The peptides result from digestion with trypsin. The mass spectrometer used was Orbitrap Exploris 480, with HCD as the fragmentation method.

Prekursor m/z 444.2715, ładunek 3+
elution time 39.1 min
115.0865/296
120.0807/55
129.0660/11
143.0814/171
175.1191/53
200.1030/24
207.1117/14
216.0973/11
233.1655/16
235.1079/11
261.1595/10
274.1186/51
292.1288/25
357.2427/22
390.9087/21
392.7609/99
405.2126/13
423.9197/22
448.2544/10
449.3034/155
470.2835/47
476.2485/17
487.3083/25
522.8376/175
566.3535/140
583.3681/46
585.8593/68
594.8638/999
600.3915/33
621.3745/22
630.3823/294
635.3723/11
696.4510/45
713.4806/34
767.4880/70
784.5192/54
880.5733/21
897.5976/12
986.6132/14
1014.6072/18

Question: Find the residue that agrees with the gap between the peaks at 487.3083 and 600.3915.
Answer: The step is 113.0832; leucine or isoleucine (L/I) has residue mass 113.0841 and matches it.

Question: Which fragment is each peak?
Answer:
115.09  a2+
120.08  imm(F)
129.07  int. AG
143.08  b2+
175.12  y1+
200.10  b3+
207.11  int. SF-CO
216.10  int. AGS
233.17  int. FL-CO
235.11  int. SF
261.16  int. FL
274.12  int. GSF-H2O
292.13  int. GSF
357.24  y6++
392.76  y7++
405.21  int. GSFL
449.30  y8++
470.28  y4-NH3+
487.31  y4+
522.84  y9++
566.35  y10++
583.37  y5-NH3+
585.86  y11-H2O++
594.86  y11++
600.39  y5+
621.37  y12-H2O++
630.38  y12++
696.45  y6-NH3+
713.48  y6+
767.49  y7-NH3+
784.52  y7+
880.57  y8-NH3+
897.60  y8+

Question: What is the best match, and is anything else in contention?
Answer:
1) AAGSFLALLGRVR, very strong, 99%